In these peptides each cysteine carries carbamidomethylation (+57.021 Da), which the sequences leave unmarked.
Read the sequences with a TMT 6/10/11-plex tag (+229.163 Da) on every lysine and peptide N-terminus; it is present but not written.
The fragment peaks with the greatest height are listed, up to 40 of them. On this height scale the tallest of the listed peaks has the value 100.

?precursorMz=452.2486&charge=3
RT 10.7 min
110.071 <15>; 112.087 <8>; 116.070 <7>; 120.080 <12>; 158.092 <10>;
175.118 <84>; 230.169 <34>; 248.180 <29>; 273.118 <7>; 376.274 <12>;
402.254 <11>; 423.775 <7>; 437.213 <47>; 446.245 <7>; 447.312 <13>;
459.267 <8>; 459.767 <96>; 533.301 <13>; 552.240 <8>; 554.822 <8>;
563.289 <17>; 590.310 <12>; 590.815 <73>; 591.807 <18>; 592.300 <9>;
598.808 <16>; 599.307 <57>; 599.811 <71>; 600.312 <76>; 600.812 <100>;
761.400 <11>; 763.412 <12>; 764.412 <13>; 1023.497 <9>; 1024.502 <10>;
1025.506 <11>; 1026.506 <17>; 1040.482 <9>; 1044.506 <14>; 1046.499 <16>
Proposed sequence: SKEDFDR
Assignment confidence: secure
Modifications: only the fixed ones
Chemical formula: C53[13C]8H97N13[15N]2O19
Mass error: -4.0 ppm
Share of listed intensity explained: 41%
Bonds covered: 4 of 6
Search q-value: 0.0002
Source protein: Probable electron transfer flavoprotein subunit alpha (CTHT_0034170, G0S648)
Position in protein: 244-250
Ion assignments: 112.09 imm. R-NH3 | 120.08 imm. F | 158.09 y(1)-NH3 | 175.12 y(1) | 230.17 tag ion | 273.12 y(2)-NH3 | 402.25 b(3)++ | 437.21 y(3) | 446.25 parent-H2O+++ | 459.77 b(4)++ | 533.30 b(5)++ | 552.24 y(4) | 590.82 b(6)++

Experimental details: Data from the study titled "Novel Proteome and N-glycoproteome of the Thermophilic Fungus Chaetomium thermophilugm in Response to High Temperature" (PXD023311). This one is from Thermochaetoides thermophila. Recorded for this sample: strain: CGMCC 3.17990; material: mycelium; medium: CCM medium; time: 3 days growth; temperature: 30, 50 and 55 °C mixed in one TMT set; fraction: 9. Protease used: trypsin. How were the spectra acquired? On Q Exactive Plus, using HCD.